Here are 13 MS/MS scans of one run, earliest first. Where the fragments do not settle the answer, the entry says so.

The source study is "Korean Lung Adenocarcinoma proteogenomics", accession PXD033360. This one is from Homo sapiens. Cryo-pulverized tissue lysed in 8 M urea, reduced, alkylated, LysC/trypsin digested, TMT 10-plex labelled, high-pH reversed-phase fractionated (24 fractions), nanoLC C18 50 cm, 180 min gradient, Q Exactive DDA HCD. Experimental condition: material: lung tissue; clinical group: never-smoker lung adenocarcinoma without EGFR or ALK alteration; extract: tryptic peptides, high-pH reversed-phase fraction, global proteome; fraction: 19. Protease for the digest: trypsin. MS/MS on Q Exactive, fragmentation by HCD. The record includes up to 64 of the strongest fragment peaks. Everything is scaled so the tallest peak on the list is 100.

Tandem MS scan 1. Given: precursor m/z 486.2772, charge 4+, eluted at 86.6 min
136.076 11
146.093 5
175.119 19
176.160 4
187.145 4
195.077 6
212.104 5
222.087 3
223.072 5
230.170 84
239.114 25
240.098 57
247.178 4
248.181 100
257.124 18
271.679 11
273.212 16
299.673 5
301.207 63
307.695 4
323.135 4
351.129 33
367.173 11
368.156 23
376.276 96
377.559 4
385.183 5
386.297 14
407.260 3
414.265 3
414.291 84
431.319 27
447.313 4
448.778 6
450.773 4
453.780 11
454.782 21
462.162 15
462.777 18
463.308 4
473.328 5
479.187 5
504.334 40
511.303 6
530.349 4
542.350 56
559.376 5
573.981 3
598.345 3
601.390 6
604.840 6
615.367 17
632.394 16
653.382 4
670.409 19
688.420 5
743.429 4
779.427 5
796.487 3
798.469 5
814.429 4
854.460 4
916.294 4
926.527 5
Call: [+229.1629]-ALQQQQQQQQQK[+229.1629]
Assignment confidence: 99%
Other contenders: none
Peak identities: 376.28 = y1+, 504.33 = y2+, 632.39 = y3+, 301.21 = b1+, 414.29 = b2+, 542.35 = b3+, 670.41 = b4+, 798.47 = b5+, 926.53 = b6+, 615.37 = y3-NH3+, 743.43 = y4-NH3+, 653.38 = b4-NH3+, 273.21 = a1+, 386.30 = a2+, 257.12 = QQ internal, 385.18 = QQQ internal, 230.17 = cleaved tag

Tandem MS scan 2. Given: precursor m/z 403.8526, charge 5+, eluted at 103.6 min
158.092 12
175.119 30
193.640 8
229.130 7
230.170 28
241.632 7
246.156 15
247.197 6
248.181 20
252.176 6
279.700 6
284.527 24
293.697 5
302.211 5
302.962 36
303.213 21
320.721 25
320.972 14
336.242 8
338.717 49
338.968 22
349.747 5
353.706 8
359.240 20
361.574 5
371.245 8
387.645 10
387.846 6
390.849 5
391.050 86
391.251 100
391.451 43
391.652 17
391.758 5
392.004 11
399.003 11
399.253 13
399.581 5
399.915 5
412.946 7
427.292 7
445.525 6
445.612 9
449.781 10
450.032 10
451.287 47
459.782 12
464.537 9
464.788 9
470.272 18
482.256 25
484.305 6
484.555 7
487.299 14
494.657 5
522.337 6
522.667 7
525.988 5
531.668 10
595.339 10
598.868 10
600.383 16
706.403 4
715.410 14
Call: [+229.1629]-RVTIM[+15.9949]PK[+229.1629]DIQLAR
Assignment confidence: 80%
Other contenders: something else (20%)
Peak identities: 175.12 = y1+, 246.16 = y2+, 359.24 = y3+, 487.30 = y4+, 600.38 = y5+, 715.41 = y6+, 193.64 = b1++, 293.70 = b3++, 158.09 = y1-NH3+, 229.13 = y2-NH3+, 470.27 = y4-NH3+, 391.05 = parent-CH4SO^5, 230.17 = cleaved tag, 391.25 = parent-CH4SO^5 isotope, 391.45 = parent-CH4SO^5 2nd isotope, 391.65 = parent-CH4SO^5 3rd isotope

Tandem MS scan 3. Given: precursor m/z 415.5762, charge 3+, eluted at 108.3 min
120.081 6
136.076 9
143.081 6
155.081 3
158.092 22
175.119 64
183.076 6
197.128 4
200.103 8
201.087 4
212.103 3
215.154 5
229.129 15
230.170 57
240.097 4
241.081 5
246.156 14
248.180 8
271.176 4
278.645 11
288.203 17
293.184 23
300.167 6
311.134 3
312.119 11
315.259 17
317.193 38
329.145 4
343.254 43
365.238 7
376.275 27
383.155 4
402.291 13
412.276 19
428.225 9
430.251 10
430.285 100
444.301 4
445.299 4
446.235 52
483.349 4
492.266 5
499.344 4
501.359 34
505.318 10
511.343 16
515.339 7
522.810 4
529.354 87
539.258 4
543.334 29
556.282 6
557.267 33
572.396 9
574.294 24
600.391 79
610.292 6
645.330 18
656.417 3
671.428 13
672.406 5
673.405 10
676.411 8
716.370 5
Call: [+229.1629]-LSVAAQEAAR
Assignment confidence: 99%
Other contenders: none
Peak identities: 175.12 = y1+, 246.16 = y2+, 317.19 = y3+, 446.24 = y4+, 574.29 = y5+, 645.33 = y6+, 716.37 = y7+, 343.25 = b1+, 430.29 = b2+, 529.35 = b3+, 600.39 = b4+, 671.43 = b5+, 158.09 = y1-NH3+, 229.13 = y2-NH3+, 300.17 = y3-NH3+, 428.23 = y4-H2O+, 556.28 = y5-H2O+, 557.27 = y5-NH3+, 278.65 = y5-H2O++, 412.28 = b2-H2O+, 511.34 = b3-H2O+, 315.26 = a1+, 402.29 = a2+, 501.36 = a3+, 572.40 = a4+, 143.08 = AA internal, 183.08 = EA-H2O internal, 200.10 = AQ internal, 201.09 = EA internal, 311.13 = AQE-H2O internal, 329.15 = AQE internal, 230.17 = cleaved tag

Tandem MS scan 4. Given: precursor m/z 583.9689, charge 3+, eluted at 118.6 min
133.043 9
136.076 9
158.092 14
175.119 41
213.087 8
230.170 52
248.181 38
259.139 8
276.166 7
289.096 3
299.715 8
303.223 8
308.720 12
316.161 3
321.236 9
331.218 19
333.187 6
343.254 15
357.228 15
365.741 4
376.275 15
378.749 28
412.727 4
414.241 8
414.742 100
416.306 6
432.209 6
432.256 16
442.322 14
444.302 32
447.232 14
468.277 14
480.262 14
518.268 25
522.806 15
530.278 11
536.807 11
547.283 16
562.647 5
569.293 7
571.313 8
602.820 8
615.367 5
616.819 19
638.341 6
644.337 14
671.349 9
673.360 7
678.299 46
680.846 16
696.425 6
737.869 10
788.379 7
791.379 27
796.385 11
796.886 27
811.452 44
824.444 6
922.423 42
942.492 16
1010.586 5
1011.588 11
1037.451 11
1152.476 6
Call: [+229.1629]-IVRDDMLC[+57.0215]AGNTR
Assignment confidence: 99%
Other contenders: none
Peak identities: 175.12 = y1+, 276.17 = y2+, 447.23 = y4+, 518.27 = y5+, 678.30 = y6+, 791.38 = y7+, 922.42 = y8+, 1037.45 = y9+, 1152.48 = y10+, 343.25 = b1+, 442.32 = b2+, 299.72 = b3++, 357.23 = b4++, 414.74 = b5++, 480.26 = b6++, 536.81 = b7++, 616.82 = b8++, 680.85 = b10++, 737.87 = b11++, 158.09 = y1-NH3+, 259.14 = y2-NH3+, 696.43 = b4-NH3+, 811.45 = b5-NH3+, 942.49 = b6-NH3+, 289.10 = C[+57.0215]AG internal, 133.04 = imm(C(cam)), 230.17 = cleaved tag

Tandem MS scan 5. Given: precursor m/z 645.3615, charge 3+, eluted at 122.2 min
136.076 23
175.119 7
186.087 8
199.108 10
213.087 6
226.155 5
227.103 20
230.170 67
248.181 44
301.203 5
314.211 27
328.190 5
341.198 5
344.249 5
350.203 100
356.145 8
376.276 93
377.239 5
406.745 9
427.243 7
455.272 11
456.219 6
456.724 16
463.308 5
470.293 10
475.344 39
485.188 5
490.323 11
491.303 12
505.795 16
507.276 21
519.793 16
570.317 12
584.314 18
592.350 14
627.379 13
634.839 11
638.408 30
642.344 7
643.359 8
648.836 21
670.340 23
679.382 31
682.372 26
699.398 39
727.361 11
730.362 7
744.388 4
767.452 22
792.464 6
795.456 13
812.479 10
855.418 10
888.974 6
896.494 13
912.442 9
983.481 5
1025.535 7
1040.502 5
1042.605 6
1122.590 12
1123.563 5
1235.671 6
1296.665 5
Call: [+229.1629]-RTPDLPEEEYVK[+229.1629]
Assignment confidence: 99%
Other contenders: none
Peak identities: 376.28 = y1+, 475.34 = y2+, 638.41 = y3+, 767.45 = y4+, 896.49 = y5+, 1025.54 = y6+, 1122.59 = y7+, 1235.67 = y8+, 699.40 = b4+, 350.20 = b4++, 812.48 = b5+, 406.75 = b5++, 455.27 = b6++, 519.79 = b7++, 584.31 = b8++, 1296.67 = b9+, 648.84 = b9++, 730.36 = b10++, 470.29 = b2-NH3+, 682.37 = b4-NH3+, 341.20 = b4-H2O++, 795.46 = b5-NH3+, 199.11 = TP internal, 213.09 = PD internal, 227.10 = PE internal, 356.15 = PEE internal, 485.19 = PEEE internal, 136.08 = imm(Y), 230.17 = cleaved tag
Probably mixed in: [+229.1629]-GYGYGQGAGTLSTDK[+229.1629], charge 3, m/z 645.01; its peaks: 491.30 = y2+, 507.28 = b3+, 592.35 = y3+, 670.34 = b4+, 679.38 = y4+, 727.36 = b5+, 792.46 = y5+, 855.42 = b6+, 912.44 = b7+, 983.48 = b8+, 1040.50 = b9+

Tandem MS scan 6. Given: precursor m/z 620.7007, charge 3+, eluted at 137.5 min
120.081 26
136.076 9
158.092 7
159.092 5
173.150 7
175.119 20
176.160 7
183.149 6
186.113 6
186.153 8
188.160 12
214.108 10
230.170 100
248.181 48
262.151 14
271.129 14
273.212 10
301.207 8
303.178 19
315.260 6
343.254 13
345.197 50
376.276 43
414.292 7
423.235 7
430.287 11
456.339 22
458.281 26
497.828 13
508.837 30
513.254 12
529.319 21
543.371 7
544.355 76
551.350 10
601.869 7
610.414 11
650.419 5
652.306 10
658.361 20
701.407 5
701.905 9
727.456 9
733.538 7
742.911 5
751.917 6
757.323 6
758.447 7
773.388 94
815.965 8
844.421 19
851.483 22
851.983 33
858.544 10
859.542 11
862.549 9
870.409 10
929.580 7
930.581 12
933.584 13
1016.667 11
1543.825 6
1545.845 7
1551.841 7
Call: [+229.1629]-DLAEDAPWK[+229.1629]K[+229.1629]
Assignment confidence: 99%
Other contenders: none
Peak identities: 376.28 = y1+, 733.54 = y2+, 1016.67 = y4+, 508.84 = y4++, 544.36 = y5++, 601.87 = y6++, 701.91 = y8++, 758.45 = y9++, 345.20 = b1+, 458.28 = b2+, 529.32 = b3+, 658.36 = b4+, 773.39 = b5+, 844.42 = b6+, 742.91 = b9++, 430.29 = a2+, 159.09 = imm(W), 230.17 = cleaved tag

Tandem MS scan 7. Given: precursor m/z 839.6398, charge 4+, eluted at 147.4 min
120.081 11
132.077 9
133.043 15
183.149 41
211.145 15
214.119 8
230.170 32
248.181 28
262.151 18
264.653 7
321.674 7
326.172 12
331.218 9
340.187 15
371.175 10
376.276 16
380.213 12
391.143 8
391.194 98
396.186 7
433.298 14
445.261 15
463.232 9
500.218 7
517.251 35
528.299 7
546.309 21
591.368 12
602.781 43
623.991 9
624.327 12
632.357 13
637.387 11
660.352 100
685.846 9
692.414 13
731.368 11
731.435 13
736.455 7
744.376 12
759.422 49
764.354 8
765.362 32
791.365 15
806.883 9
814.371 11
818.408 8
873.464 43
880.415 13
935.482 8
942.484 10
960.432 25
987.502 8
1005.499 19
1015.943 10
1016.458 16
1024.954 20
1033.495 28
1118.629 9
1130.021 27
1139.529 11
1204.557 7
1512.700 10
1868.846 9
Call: [+229.1629]-TNTNVNC[+57.0215]PIEC[+57.0215]FM[+15.9949]PLDVQADREDSRE
Assignment confidence: 90%
Other contenders: none
Peak identities: 391.19 = y3+, 791.37 = y6+, 396.19 = y6++, 1204.56 = y10+, 602.78 = y10++, 765.36 = y13++, 331.22 = b1+, 445.26 = b2+, 546.31 = b3+, 660.35 = b4+, 759.42 = b5+, 873.46 = b6+, 1033.50 = b7+, 1512.70 = y13-NH3+, 528.30 = b3-H2O+, 632.36 = a4+, 1005.50 = a7+, 183.15 = PI-CO internal, 211.15 = PI internal, 214.12 = NV internal, 326.17 = PLD internal, 340.19 = PIE internal, 371.18 = C[+57.0215]PI internal, 500.22 = C[+57.0215]PIE internal, 120.08 = imm(F), 133.04 = imm(C(cam)), 230.17 = cleaved tag

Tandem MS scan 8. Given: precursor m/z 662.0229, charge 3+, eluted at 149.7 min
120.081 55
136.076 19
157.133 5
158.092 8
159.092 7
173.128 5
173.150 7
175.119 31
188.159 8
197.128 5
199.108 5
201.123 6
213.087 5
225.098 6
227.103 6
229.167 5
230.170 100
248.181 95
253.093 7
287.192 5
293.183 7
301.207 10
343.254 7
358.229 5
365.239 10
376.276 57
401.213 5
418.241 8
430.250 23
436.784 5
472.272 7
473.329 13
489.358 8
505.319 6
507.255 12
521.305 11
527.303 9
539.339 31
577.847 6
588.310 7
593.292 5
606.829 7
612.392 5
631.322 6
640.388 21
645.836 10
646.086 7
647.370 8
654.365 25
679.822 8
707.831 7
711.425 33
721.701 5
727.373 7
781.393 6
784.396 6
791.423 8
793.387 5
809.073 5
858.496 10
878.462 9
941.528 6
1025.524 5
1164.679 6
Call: [+229.1629]-AEPLAFTFSHDYK[+229.1629]
Assignment confidence: 99%
Other contenders: none
Peak identities: 376.28 = y1+, 539.34 = y2+, 654.37 = y3+, 791.42 = y4+, 878.46 = y5+, 1025.52 = y6+, 301.21 = b1+, 430.25 = b2+, 527.30 = b3+, 640.39 = b4+, 711.43 = b5+, 858.50 = b6+, 941.53 = b7-H2O+, 612.39 = a4+, 120.08 = imm(F), 136.08 = imm(Y), 230.17 = cleaved tag

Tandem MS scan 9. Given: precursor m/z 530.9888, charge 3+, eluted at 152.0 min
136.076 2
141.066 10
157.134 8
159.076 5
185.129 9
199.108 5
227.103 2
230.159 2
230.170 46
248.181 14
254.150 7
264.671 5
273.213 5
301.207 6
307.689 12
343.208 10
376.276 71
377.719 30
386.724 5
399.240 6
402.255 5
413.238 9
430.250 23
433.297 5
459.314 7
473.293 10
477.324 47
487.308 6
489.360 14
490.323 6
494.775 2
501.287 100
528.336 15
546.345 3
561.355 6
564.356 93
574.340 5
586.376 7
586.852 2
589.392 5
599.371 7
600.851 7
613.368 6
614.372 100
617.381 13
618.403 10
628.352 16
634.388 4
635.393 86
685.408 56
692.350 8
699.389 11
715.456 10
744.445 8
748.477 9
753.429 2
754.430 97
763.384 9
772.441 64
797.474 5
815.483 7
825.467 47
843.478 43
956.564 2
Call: [+229.1629]-AEALASAIASTK[+229.1629]
Assignment confidence: 99%
Other contenders: none
Peak identities: 376.28 = y1+, 477.32 = y2+, 564.36 = y3+, 635.39 = y4+, 748.48 = y5+, 301.21 = b1+, 430.25 = b2+, 501.29 = b3+, 614.37 = b4+, 685.41 = b5+, 772.44 = b6+, 843.48 = b7+, 956.56 = b8+, 459.31 = y2-H2O+, 230.16 = y2-H2O++, 546.35 = y3-H2O+, 617.38 = y4-H2O+, 754.43 = b6-H2O+, 825.47 = b7-H2O+, 273.21 = a1+, 402.26 = a2+, 473.29 = a3+, 586.38 = a4+, 744.45 = a6+, 815.48 = a7+, 141.07 = AS-H2O internal, 157.13 = AL-CO internal, 159.08 = AS internal, 185.13 = AL internal, 230.17 = cleaved tag
Probably mixed in: [+229.1629]-M[+15.9949]ISDAIPELK[+229.1629], charge 3, m/z 530.98; its peaks: 489.36 = y2+, 618.40 = y3+, 692.35 = b4+, 715.46 = y4+, 763.38 = b5+

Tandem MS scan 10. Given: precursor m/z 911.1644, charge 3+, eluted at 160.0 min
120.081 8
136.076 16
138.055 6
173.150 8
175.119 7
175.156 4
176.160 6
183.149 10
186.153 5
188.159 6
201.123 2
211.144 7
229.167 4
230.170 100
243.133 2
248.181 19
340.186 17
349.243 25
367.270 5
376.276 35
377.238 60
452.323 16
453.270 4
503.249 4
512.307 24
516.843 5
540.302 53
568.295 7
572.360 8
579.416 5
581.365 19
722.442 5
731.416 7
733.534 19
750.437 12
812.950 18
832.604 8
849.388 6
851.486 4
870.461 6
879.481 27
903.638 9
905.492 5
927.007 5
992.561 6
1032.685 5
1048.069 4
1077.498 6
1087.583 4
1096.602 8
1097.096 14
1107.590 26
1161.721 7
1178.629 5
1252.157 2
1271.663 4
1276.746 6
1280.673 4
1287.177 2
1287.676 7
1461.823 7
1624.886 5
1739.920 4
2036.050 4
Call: [+229.1629]-FYPLEIDYGQDEEAVK[+229.1629]K[+229.1629]
Assignment confidence: 99%
Other contenders: none
Peak identities: 376.28 = y1+, 733.53 = y2+, 367.27 = y2++, 832.60 = y3+, 903.64 = y4+, 452.32 = y4++, 1032.69 = y5+, 516.84 = y5++, 1161.72 = y6+, 581.37 = y6++, 1276.75 = y7+, 1461.82 = y9+, 731.42 = y9++, 1624.89 = y10+, 812.95 = y10++, 1739.92 = y11+, 870.46 = y11++, 927.01 = y12++, 1048.07 = y14++, 1096.60 = y15++, 377.24 = b1+, 540.30 = b2+, 750.44 = b4+, 879.48 = b5+, 992.56 = b6+, 1107.59 = b7+, 572.36 = y6-H2O++, 1087.58 = y15-H2O++, 349.24 = a1+, 512.31 = a2+, 722.44 = a4+, 851.49 = a5+, 905.49 = parent-NH3+++, 183.15 = PL-CO internal, 211.14 = PL internal, 243.13 = LE internal, 340.19 = PLE internal, 453.27 = PLEI internal, 503.25 = YPLE internal, 568.30 = PLEID internal, 120.08 = imm(F), 136.08 = imm(Y), 230.17 = cleaved tag, 1097.10 = y15++ isotope

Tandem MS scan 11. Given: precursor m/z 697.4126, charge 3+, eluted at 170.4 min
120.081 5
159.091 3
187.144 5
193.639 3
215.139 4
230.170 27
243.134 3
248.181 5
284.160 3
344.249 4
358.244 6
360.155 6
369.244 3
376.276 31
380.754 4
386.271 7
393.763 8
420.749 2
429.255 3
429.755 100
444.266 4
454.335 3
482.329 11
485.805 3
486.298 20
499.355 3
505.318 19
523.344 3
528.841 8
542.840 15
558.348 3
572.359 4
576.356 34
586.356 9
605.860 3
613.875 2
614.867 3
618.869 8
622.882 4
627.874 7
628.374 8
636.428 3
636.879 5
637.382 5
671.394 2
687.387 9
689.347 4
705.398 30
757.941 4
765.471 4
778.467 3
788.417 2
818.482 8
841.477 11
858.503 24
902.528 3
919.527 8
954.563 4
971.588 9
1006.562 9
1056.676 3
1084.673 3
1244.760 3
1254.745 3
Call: [+229.1629]-RIPFDLLSTLEAEK[+229.1629]
Assignment confidence: 99%
Other contenders: none
Peak identities: 376.28 = y1+, 505.32 = y2+, 576.36 = y3+, 705.40 = y4+, 818.48 = y5+, 919.53 = y6+, 1006.56 = y7+, 386.27 = b1+, 193.64 = b1++, 499.36 = b2+, 858.50 = b5+, 429.76 = b5++, 971.59 = b6+, 486.30 = b6++, 1084.67 = b7+, 542.84 = b7++, 586.36 = b8++, 636.88 = b9++, 757.94 = b11++, 558.35 = y3-H2O+, 687.39 = y4-H2O+, 482.33 = b2-NH3+, 841.48 = b5-NH3+, 420.75 = b5-H2O++, 954.56 = b6-NH3+, 1254.75 = b9-H2O+, 627.87 = b9-H2O++, 1056.68 = a7+, 187.14 = TL-CO internal, 215.14 = TL internal, 243.13 = LE internal, 360.16 = PFD internal, 120.08 = imm(F), 230.17 = cleaved tag, 628.37 = b9-H2O++ isotope, 637.38 = b9++ isotope

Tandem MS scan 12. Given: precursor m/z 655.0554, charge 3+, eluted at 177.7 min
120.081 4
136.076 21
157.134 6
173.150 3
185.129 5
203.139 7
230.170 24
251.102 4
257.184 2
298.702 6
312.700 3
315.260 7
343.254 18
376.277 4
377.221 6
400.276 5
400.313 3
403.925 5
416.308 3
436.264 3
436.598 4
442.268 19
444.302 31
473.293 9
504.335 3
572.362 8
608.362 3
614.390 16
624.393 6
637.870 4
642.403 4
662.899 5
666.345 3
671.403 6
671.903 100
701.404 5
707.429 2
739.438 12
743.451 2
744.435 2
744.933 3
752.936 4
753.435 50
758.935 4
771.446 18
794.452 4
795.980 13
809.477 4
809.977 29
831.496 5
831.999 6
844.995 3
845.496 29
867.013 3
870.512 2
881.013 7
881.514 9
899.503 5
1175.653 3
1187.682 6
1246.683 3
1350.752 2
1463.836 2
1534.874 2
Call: [+229.1629]-LTPTEVK[+229.1629]DYLAAIA
Assignment confidence: 99%
Other contenders: none
Peak identities: 203.14 = y2+, 343.25 = b1+, 444.30 = b2+, 642.40 = b4+, 771.45 = b5+, 870.51 = b6+, 614.39 = b7++, 671.90 = b8++, 753.44 = b9++, 809.98 = b10++, 845.50 = b11++, 881.01 = b12++, 185.13 = y2-H2O+, 624.39 = b4-H2O+, 662.90 = b8-H2O++, 744.44 = b9-H2O++, 315.26 = a1+, 416.31 = a2+, 743.45 = a5+, 473.29 = K[+229.1629]D internal, 572.36 = VK[+229.1629]D internal, 701.40 = EVK[+229.1629]D internal, 899.50 = PTEVK[+229.1629]D internal, 136.08 = imm(Y), 230.17 = cleaved tag, 744.93 = b9-H2O++ isotope, 881.51 = b12++ isotope

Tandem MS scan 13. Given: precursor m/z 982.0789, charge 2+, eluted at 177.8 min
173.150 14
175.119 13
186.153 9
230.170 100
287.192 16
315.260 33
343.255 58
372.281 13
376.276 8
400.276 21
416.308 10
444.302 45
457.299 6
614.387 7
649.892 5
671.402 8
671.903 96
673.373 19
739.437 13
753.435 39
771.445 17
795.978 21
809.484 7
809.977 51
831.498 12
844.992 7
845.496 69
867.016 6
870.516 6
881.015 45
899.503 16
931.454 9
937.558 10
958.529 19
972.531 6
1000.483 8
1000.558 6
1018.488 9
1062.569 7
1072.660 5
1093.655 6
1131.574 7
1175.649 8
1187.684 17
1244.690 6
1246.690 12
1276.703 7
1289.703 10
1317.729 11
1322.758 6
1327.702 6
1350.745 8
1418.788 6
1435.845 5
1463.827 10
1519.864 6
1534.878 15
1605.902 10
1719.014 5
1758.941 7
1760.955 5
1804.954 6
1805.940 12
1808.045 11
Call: [+229.1629]-LTPTEVK[+229.1629]DYLAAIA
Assignment confidence: 99%
Other contenders: none
Peak identities: 1093.66 = y8+, 1519.86 = y12+, 343.26 = b1+, 444.30 = b2+, 771.45 = b5+, 870.52 = b6+, 614.39 = b7++, 671.90 = b8++, 753.44 = b9++, 809.98 = b10++, 845.50 = b11++, 881.02 = b12++, 937.56 = b13++, 315.26 = a1+, 416.31 = a2+, 899.50 = PTEVK[+229.1629]D internal, 230.17 = cleaved tag